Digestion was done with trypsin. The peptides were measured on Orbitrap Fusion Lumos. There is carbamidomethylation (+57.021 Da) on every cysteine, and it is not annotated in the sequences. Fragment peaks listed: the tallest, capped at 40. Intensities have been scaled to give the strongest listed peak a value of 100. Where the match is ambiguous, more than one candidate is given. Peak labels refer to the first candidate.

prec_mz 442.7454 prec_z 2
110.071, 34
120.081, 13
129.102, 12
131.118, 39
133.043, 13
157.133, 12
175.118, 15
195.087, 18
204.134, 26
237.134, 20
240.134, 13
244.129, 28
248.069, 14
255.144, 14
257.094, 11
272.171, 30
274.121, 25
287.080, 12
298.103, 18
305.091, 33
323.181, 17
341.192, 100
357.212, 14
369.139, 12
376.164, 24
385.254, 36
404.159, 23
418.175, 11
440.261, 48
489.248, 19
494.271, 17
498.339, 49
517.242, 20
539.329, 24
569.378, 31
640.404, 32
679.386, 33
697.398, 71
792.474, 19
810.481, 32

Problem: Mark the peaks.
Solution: y1 +R 175.12; y2 +P 272.17; y3 +L 385.25; y4 +L 498.34; y5 +A 569.38; y2-NH3 255.14; b3-H2O 298.10; b4-H2O 369.14

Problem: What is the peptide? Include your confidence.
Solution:
#1 EDAALLPR, 99%

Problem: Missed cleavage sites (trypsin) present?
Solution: There are none.